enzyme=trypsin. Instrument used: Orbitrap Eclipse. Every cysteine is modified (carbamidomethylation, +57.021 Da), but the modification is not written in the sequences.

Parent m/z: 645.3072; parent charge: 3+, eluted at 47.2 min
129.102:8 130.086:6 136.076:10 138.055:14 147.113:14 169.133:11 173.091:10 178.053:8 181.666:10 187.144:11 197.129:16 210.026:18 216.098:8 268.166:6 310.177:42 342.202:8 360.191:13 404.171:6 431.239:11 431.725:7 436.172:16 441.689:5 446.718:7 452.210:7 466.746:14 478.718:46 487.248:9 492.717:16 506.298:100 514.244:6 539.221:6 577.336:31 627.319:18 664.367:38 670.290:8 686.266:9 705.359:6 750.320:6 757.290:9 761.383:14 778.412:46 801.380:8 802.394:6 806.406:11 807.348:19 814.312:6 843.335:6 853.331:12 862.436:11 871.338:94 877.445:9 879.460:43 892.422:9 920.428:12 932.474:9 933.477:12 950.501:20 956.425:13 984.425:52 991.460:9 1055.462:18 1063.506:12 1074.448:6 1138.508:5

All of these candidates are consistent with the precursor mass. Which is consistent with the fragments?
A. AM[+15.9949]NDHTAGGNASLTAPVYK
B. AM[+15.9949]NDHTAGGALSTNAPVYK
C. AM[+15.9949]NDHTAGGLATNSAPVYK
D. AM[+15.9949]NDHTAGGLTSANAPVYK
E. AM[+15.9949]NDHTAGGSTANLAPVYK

Option: C; peptide: AM[+15.9949]NDHTAGGLATNSAPVYK.

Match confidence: 99%
What each peak is: y1-H2O (129.102), y1-NH3 (130.086), immonium Y (136.076), y1 (147.113), int(PV-CO) (169.133), int(TA) (173.091), int(PV) (197.129), int(TN) (216.098), int(APV) (268.166), y2 (310.177), int(PVY) (360.191), y8-NH3²⁺ (431.725), b9²⁺ (436.172), y9-H2O²⁺ (466.746), b10²⁺ (492.717), y4 (506.298), y5 (577.336), y6 (664.367), b14-H2O²⁺ (670.290), b6 (686.266), b8-CH4SO (750.320), b7 (757.290), y7-NH3 (761.383), y7 (778.412), b8 (814.312), b9-H2O (853.331), y8-NH3 (862.436), b9 (871.338), y8 (879.460), b10-CH4SO (920.428), y9-NH3 (933.477), y9 (950.501), a10 (956.425), b10 (984.425), b11-CH4SO (991.460), b11 (1055.462), b12-H2O (1138.508)